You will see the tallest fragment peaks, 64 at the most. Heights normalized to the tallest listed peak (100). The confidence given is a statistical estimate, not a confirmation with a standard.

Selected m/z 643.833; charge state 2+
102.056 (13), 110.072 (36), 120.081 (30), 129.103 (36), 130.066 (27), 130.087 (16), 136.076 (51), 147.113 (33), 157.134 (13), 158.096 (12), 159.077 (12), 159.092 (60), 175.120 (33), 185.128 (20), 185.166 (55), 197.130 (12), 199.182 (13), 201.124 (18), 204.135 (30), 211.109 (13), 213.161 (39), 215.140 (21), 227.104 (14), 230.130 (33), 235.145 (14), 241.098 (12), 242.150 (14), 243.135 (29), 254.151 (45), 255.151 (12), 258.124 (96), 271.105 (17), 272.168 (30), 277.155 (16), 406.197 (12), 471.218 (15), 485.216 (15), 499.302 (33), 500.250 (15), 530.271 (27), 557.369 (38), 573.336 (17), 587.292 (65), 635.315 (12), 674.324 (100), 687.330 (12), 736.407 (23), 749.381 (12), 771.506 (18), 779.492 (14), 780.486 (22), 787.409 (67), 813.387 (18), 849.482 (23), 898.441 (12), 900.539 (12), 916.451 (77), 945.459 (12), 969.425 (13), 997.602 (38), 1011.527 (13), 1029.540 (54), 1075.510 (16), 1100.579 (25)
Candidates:
- WAIELSGPGGGSR - confident, 99%
Mods: none | Molecular formula: C56H87N17O18 | Calculated mass: 1285.6415 Da | Bonds covered: 8 of 12 | Protein: ER membrane protein complex subunit 4 (EMC4, Q5J8M3) | Location: 17-29 | Taxon: Homo sapiens
Identified fragments: E immonium = 102.056, W immonium = 159.092, y1 = 175.120, a2 = 230.130, b2 = 258.124, b4 = 500.250, y6 = 530.271, y7 = 587.292, precursor-NH3 2+ = 635.315, y8 = 674.324, y9 = 787.409, y10-H2O = 898.441, y10 = 916.451, y11-H2O = 1011.527, y11 = 1029.540, y12 = 1100.579

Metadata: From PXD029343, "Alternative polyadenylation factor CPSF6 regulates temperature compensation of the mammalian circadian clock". Species sampled: Homo sapiens. Sample conditions: strain: U-2 OS; material: cells. The protease here was trypsin. Measured on Q Exactive HF (HCD).